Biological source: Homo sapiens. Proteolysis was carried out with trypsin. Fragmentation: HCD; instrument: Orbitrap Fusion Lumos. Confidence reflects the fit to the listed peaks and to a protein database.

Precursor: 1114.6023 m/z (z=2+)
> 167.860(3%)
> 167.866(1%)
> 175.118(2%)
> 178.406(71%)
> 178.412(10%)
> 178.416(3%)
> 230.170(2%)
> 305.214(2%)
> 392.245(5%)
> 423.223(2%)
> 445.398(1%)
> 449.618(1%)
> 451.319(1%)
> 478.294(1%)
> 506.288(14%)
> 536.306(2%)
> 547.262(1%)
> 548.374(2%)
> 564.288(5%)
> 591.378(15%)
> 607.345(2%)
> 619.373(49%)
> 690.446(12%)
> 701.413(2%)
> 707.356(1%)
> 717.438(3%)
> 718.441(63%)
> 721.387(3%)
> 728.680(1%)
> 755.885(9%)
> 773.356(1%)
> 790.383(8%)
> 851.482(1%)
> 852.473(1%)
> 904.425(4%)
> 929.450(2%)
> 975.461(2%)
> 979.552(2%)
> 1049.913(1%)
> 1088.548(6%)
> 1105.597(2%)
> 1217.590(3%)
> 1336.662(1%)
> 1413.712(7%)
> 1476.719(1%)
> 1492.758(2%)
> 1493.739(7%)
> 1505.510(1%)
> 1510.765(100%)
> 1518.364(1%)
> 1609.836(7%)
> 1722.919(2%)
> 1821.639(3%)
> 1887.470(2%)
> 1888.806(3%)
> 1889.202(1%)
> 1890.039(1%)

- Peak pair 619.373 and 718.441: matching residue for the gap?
  With a residue mass of 99.068, valine (V) matches the gap of 99.068.

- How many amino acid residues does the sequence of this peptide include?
  It contains 17 residues.

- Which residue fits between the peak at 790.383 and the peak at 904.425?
  The distance between the peaks is 114.042, which fits the residue mass of asparagine (N), 114.043.

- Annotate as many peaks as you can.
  {"175.118": "y1+", "305.214": "tag ion", "392.245": "b1+", "423.223": "internal PPVE", "478.294": "a2+", "506.288": "b2+", "536.306": "internal PPVEL", "547.262": "y4-NH3+", "564.288": "y4+", "591.378": "a3+", "607.345": "internal PPVELA", "619.373": "b3+", "690.446": "a4+", "701.413": "b4-NH3+", "707.356": "y12++", "718.441": "b4+", "755.885": "y13++", "773.356": "y6-NH3+", "790.383": "y6+", "904.425": "y7+", "975.461": "y8+", "1088.548": "y9+", "1105.597": "prec-H2O++", "1217.590": "y10+", "1413.712": "y12+", "1492.758": "y13-H2O+", "1493.739": "y13-NH3+", "1510.765": "y13+", "1609.836": "y14+", "1722.919": "y15+"}

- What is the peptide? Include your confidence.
  1. [TMTpro]-SNLVPPVELANPENQFR: 99%

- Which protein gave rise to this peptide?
  Guanine nucleotide-binding protein G(s) subunit alpha isoforms short (GNAS, P63092), residues 111 to 127.